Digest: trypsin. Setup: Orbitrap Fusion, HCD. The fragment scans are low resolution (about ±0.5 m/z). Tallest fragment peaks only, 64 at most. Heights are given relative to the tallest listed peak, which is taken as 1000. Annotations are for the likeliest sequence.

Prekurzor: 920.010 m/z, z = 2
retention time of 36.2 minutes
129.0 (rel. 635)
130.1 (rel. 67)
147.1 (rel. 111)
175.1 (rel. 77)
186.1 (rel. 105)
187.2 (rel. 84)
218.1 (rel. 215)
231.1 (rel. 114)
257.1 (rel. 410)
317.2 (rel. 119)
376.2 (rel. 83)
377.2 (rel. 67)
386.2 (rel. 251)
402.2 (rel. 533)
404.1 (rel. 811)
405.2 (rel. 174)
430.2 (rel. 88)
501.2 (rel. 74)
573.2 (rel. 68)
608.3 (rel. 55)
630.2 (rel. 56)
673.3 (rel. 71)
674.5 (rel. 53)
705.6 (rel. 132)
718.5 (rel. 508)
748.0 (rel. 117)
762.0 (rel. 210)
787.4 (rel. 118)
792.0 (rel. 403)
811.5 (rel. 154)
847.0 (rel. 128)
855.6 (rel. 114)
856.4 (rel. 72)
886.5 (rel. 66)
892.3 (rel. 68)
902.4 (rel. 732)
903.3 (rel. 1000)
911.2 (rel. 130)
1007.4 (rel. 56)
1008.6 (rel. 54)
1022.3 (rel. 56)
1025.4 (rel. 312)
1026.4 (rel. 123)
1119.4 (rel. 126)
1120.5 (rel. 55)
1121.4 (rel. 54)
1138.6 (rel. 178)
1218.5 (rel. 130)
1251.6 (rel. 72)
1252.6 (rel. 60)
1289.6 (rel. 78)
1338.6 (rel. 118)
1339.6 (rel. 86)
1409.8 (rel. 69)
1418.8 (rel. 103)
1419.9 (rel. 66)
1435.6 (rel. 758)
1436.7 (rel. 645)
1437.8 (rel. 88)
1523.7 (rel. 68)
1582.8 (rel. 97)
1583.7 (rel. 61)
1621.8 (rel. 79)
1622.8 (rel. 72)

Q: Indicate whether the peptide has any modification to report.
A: No, none.

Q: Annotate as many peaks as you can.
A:
y1: 147.1
y2: 218.1
y3: 317.2
y4: 430.2
y7: 787.4
y9: 1025.4
y10: 1138.6
y11: 1251.6
y12: 1338.6
y13: 1435.6
y13^2: 718.5
y14: 1582.8
y14^2: 792.0
b2: 129.0
b3: 257.1
b4: 404.1
b5: 501.2
b13: 1409.8
b13^2: 705.6
b14^2: 762.0
b15: 1621.8
b15^2: 811.5
y9-18: 1007.4
y13-17: 1418.8
b4-18: 386.2
a4: 376.2
b16^2 or y15-18^2: 847.0
prec-18^2: 911.2
b4 isotope: 405.2
y9 isotope: 1026.4
y11 isotope: 1252.6
y12 isotope: 1339.6
y13-17 isotope: 1419.9
y13 isotope: 1436.7
y14 isotope: 1583.7
b15 isotope: 1622.8

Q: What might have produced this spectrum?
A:
- AGKFPSLLTHNENLVAK (99%)

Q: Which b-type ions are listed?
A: b2, b3, b4, b5, b13, b14 and b15.

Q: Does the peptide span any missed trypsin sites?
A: Number missed: 1, directly after K3.

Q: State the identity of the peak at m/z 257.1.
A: Ion b3 is the peak at m/z 257.1: the first 3 residues (AGK), charge 1+.

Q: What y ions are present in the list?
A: y1, y2, y3, y4, y7, y9, y10, y11, y12, y13 and y14.